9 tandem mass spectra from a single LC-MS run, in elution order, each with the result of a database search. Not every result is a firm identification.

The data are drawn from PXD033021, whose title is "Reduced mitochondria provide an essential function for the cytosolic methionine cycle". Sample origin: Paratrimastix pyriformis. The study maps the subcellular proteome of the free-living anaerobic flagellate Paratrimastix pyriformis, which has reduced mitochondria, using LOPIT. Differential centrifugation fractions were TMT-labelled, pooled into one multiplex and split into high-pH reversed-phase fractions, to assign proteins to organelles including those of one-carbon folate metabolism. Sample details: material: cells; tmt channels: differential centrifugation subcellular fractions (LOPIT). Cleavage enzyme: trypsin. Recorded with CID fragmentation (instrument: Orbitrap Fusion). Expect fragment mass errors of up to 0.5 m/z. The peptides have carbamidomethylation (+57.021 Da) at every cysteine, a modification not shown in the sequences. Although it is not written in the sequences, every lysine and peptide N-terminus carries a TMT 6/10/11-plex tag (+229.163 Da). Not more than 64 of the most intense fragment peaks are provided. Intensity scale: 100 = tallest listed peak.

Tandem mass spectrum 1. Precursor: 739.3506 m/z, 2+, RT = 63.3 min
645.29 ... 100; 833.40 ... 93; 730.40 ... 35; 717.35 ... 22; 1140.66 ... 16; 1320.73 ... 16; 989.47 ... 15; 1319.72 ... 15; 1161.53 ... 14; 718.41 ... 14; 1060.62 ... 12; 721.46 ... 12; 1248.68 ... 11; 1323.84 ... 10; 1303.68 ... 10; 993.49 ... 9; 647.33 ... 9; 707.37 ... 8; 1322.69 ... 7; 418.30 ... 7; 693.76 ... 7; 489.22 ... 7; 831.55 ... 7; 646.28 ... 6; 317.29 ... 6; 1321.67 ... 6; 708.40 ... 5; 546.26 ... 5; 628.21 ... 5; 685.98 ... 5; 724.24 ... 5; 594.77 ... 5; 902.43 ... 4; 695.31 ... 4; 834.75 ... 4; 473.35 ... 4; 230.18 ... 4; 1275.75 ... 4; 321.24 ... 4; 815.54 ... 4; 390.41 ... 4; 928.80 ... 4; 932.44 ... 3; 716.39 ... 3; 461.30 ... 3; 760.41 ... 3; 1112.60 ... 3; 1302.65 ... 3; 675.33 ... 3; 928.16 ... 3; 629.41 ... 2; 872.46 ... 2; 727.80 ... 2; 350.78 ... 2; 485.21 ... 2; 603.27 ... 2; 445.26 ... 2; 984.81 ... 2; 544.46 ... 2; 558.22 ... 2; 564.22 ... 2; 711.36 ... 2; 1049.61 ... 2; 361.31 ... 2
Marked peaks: y3 +FYR at 485.21 | y4 +C at 645.29 | y5 +D at 760.41 | y7 +TA at 932.44 | y8 +G at 989.47 | y9 +A at 1060.62 | y10 +T at 1161.53 | b1 +S at 317.29 | b2 +T at 418.30 | b3 +A at 489.22 | b4 +G at 546.26 | b5 +T at 647.33 | b7 +AD at 833.40 | b8 +C at 993.49 | b9 +F at 1140.66 | b10 +Y at 1303.68 | y2-NH3 at 321.24 | y4-NH3 at 628.21 | b7-H2O at 815.54 | a2 at 390.41 | a3 at 461.30 | a9 at 1112.60 | precursor-H2O++ at 730.40 | y4 13C at 646.28
Possible sequences:
1. STAGTADCFYR [near certain, 99%]
Theoretical neutral mass: 1476.6870 Da
Bond coverage: 10 of 10
Neutral mass: 1476.687 Da
Specificity: one end was not made by the enzyme

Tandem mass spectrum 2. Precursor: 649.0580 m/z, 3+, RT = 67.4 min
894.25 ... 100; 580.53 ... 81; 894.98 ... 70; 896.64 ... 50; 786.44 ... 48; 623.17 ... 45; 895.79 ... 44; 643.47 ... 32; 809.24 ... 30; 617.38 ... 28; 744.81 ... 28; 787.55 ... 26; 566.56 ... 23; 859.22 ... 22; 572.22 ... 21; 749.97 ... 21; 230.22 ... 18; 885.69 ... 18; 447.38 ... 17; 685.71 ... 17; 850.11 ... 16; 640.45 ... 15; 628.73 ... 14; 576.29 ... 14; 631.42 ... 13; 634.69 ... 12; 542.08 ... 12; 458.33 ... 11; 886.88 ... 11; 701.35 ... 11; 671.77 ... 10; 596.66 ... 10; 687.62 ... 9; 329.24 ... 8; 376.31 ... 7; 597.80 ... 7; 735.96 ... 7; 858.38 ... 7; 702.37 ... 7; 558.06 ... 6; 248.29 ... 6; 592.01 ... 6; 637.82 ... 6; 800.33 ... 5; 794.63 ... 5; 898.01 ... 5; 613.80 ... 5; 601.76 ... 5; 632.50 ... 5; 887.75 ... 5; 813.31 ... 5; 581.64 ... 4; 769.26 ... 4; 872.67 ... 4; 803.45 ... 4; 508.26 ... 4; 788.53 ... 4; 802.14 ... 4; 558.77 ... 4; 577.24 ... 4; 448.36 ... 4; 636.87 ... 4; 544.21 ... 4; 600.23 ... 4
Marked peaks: y1 +K at 376.31 | y2 +A at 447.38 | y3 +E at 576.29 | y5 +PI at 786.44 | y7++ +TK at 623.17 | y8++ +Q(deam) at 687.62 | y9++ +N at 744.81 | y10++ +E at 809.24 | b1 +V at 329.24 | b2 +E at 458.33 | b4 +NQ(deam) at 701.35 | b6++ +TK at 580.53 | b7++ +P at 628.73 | b8++ +I at 685.71 | b9++ +E at 749.97 | a3 at 544.21 | b3 or y6++ at 572.22 | y2 13C at 448.36 | y3 13C at 577.24 | y5 13C at 787.55
Possible sequences:
1. VENQ(deam)TKPIEAK [very likely, 90%]
2. VEN(deam)QTKPIEAK [long shot, 10%]
The fragments leave the site open.
Theoretical neutral mass: 1944.1500 Da
Bond coverage: 9 of 10
Neutral mass: 1944.152 Da

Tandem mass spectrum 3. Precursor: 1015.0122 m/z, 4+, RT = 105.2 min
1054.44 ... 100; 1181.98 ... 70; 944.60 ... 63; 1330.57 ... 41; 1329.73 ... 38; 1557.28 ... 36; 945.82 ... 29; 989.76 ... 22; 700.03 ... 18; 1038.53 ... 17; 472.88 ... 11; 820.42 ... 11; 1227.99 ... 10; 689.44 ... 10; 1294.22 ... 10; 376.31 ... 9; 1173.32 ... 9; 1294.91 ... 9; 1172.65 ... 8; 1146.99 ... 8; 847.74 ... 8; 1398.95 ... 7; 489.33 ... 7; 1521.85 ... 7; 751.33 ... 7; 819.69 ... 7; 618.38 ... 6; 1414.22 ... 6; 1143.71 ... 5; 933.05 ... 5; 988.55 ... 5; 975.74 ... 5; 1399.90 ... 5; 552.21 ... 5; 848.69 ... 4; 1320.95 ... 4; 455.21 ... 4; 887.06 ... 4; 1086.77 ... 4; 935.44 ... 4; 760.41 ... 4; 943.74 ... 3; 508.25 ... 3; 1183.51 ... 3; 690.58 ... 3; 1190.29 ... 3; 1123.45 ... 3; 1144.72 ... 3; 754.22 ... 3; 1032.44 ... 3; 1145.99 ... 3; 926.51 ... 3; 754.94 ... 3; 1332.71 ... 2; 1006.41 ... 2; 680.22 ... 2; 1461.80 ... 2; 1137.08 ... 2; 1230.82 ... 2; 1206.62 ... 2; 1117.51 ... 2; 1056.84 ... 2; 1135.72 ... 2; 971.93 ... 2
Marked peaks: y1 +K at 376.31 | y2 +L at 489.33 | y3 +E at 618.38 | y4 +A at 689.44 | y5 +A at 760.41 | y7 +PS at 944.60 | y7++ at 472.88 | y9 +AA at 1086.77 | y10 +G at 1143.71 | y11 +S at 1230.82 | y13 +PA at 1398.95 | y13++ at 700.03 | y20++ at 975.74 | y26++ at 1332.71 | b12++ at 933.05 | b13++ +L at 989.76 | b14++ +E at 1054.44 | b17++ +PSA at 1181.98 | b20++ +PGA at 1294.22 | b21++ +A at 1329.73 | b17-H2O++ at 1172.65 | y4 13C at 690.58 | y10 13C at 1144.72 | y13 13C at 1399.90
Possible sequences:
1. KEESESEDDMPELEPSAPGAAPASGAAPSAAELK as its M+1 isotope [near certain, 99%]
Theoretical neutral mass: 4055.0137 Da
Bond coverage: 16 of 33
Neutral mass: 4056.020 Da (M+1 peak)

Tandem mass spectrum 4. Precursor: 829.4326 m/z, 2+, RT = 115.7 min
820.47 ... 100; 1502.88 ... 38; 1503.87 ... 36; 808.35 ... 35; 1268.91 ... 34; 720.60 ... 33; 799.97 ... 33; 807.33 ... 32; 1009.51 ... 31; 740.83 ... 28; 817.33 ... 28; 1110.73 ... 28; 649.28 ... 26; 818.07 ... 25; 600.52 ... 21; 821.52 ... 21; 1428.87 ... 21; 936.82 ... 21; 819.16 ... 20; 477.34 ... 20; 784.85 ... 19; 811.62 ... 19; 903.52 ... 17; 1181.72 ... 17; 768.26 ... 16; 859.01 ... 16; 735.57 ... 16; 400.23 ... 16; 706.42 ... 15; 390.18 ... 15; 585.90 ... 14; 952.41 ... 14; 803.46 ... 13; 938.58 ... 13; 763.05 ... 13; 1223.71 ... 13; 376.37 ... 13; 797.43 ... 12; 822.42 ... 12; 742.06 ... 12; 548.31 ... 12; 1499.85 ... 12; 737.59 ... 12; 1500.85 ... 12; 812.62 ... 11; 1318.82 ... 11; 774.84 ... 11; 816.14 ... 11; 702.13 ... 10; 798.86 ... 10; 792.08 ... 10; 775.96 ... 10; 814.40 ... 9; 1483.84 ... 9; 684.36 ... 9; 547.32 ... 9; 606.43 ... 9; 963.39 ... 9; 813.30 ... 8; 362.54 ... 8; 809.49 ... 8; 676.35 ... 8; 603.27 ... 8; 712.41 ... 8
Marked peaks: y6 at 706.42 | y8 +TM at 938.58 | y10 +TA at 1110.73 | y11 +A at 1181.72 | y12 +S at 1268.91 | b1 +C at 390.18 | b2 +S at 477.34 | b3 +A at 548.31 | b5 +TA at 720.60 | b7 +TM at 952.41 | b10 +GLT at 1223.71 | b12 +LF at 1483.84 | b6-H2O at 803.46 | b11-H2O at 1318.82 | b4 or y5 at 649.28 | y9 or b8 at 1009.51 | precursor-H2O++ at 820.47
Possible sequences:
1. CSATATMGLTLFR [near certain, 99%]
Theoretical neutral mass: 1656.8530 Da
Bond coverage: 7 of 12
Neutral mass: 1656.851 Da
Specificity: one end was not made by the enzyme

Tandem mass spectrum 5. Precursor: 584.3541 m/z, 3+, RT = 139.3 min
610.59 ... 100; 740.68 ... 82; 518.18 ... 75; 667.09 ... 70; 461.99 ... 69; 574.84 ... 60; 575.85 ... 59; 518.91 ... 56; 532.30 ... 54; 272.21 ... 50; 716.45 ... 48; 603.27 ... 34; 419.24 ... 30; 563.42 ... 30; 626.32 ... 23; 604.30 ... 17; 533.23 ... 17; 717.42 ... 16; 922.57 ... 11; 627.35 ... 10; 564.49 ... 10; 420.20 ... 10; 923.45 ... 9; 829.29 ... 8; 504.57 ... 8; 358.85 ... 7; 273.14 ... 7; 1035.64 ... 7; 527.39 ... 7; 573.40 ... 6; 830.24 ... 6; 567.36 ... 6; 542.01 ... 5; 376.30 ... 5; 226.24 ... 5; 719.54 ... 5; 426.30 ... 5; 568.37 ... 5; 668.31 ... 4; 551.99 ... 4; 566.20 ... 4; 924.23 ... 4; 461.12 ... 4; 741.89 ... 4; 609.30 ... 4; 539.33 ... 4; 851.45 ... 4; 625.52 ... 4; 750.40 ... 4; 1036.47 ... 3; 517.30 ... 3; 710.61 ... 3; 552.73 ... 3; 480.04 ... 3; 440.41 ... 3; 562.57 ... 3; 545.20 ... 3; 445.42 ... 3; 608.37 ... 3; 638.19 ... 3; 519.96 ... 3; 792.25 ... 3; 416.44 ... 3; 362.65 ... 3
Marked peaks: y2 +PR at 272.21 | y3 +M(ox) at 419.24 | y4 +L at 532.30 | y5 +A at 603.27 | y6 +I at 716.45 | y10++ at 563.42 | b2 +PL at 440.41 | b3 +S at 527.39 | b4 +V at 626.32 | b6 +PQ at 851.45 | b7 +A at 922.57 | b7++ at 461.99 | b8 +I at 1035.64 | b8++ at 518.18 | b9++ +I at 574.84 | b10++ +A at 610.59 | b11++ +L at 667.09 | b12++ +M(ox) at 740.68 | b4-H2O at 608.37 | y3 13C at 420.20 | y4 13C at 533.23 | y5 13C at 604.30 | b4 13C at 627.35 | y6 13C at 717.42 | b8 13C at 1036.47
Possible sequences:
1. PLSVPQAIIALM(ox)PR [near certain, 99%]
Theoretical neutral mass: 1750.0378 Da
Bond coverage: 10 of 13
Neutral mass: 1750.040 Da

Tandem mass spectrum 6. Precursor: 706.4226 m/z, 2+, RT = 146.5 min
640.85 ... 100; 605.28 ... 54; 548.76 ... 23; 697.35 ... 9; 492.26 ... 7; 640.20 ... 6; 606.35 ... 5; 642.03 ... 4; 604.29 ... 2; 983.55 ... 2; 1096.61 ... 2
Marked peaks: b8 at 983.55 | b9 +L at 1096.61 | precursor-H2O++ at 697.35
Possible sequences:
1. APVQASAELLAL [toss-up, 60%]
2. none of these [toss-up, 40%]
Neutral mass: 1410.831 Da

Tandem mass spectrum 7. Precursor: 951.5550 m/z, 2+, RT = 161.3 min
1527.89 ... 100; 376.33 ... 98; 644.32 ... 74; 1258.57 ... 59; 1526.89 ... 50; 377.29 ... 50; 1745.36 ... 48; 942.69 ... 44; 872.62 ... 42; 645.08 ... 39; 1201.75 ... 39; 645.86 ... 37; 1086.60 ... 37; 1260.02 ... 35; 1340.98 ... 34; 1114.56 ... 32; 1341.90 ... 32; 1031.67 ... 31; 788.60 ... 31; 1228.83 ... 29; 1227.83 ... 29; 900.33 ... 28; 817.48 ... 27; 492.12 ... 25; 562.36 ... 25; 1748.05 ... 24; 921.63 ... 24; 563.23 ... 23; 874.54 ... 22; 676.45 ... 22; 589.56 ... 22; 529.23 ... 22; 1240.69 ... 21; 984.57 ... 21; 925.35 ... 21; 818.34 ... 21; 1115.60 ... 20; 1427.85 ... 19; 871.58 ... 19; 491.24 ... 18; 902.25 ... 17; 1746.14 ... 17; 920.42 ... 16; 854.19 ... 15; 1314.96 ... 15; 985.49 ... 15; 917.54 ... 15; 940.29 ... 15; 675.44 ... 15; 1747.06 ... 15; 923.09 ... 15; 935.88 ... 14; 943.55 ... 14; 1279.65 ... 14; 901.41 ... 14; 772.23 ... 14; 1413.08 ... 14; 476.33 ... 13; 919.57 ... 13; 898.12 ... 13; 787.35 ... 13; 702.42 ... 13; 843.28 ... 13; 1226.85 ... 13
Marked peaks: y1 +K at 376.33 | y2 +D at 491.24 | y3 +A at 562.36 | y4 +L at 675.44 | y5 +L at 788.60 | y6 +E at 917.54 | b3 +GLE at 529.23 | b4 +D at 644.32 | b5 +Q at 772.23 | b6 +V at 871.58 | b7 +L at 984.57 | b9 +EL at 1226.85 | y9-NH3 at 1240.69 | b7 13C at 985.49
Possible sequences:
1. GLEDQVLELLADK as its M+1 isotope [toss-up, 60%]
2. GLEDQ(deam)VLELLADK [toss-up, 40%]
Deamidation and a 13C precursor both add about 1 Da.
Neutral mass: 1901.095 Da (M+1 peak)

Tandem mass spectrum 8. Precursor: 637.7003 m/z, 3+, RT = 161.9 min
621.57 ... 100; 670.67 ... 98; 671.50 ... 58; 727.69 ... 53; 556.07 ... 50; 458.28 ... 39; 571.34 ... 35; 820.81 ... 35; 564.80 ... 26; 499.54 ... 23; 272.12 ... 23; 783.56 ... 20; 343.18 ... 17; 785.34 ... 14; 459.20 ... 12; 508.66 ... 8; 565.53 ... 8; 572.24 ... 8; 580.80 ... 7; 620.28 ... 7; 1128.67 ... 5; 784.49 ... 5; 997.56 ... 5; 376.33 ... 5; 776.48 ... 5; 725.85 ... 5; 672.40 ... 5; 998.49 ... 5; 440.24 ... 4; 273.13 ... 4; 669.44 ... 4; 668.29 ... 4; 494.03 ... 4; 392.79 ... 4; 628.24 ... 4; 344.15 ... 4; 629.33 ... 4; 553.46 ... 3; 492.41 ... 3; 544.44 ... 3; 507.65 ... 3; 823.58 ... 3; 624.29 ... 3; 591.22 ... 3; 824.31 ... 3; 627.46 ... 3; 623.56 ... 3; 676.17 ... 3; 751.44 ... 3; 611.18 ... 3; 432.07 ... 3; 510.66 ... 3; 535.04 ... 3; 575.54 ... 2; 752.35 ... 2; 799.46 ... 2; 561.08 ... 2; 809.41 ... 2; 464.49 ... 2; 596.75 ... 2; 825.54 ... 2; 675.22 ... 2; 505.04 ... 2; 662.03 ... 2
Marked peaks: y2 +PR at 272.12 | y6 at 670.67 | y7 +L at 783.56 | y9++ +Q(deam)A at 492.41 | b8 at 1128.67 | b8++ at 564.80 | b9++ +L at 621.57 | b13++ at 820.81 | b8-H2O++ or y10++ at 556.07 | y7 13C at 784.49
Possible sequences:
1. ERLATQQ(deam)ALLPTSPR [likely, 65%]
2. ERLATQ(deam)QALLPTSPR [long shot, 10%]
3. none of these [long shot, 25%]
The fragments leave the site open.
Neutral mass: 1910.079 Da

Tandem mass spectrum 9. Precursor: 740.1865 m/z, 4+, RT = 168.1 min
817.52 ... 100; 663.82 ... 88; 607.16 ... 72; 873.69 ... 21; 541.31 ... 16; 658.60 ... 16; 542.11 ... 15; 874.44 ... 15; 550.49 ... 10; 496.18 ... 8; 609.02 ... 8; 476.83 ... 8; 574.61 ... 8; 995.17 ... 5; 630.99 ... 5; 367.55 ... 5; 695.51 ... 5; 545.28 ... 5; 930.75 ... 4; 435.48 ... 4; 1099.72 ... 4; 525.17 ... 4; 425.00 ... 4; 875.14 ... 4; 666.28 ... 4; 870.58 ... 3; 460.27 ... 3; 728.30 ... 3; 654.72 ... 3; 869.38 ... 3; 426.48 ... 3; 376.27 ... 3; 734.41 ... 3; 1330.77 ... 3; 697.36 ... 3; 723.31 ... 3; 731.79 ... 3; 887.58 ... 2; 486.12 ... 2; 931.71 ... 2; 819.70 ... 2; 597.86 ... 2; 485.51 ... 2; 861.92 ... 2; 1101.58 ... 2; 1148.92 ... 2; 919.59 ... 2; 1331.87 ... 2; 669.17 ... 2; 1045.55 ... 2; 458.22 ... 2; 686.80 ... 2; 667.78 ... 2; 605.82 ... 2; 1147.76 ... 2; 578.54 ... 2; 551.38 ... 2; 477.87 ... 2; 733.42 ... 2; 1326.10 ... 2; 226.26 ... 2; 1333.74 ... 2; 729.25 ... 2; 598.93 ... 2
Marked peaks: y1 +K at 376.27 | y3++ +DK at 425.00 | y4 +A at 919.59 | y4++ at 460.27 | y6 +VE at 1147.76 | y7++ +L at 630.99 | y11++ at 873.69 | y15++ at 1101.58 | b6 at 869.38 | b8 +TQ(deam) at 1099.72 | b8++ at 550.49 | b9++ +L at 607.16 | b10++ or y13+++ at 663.82
Possible sequences:
1. IDPNSLTQ(deam)LLFPQLVEADKK [toss-up, 50%]
2. IDPNSLTQLLFPQ(deam)LVEADKK [long shot, 25%]
3. IDPN(deam)SLTQLLFPQLVEADKK [long shot, 15%]
The fragments leave the site open.
Neutral mass: 2956.717 Da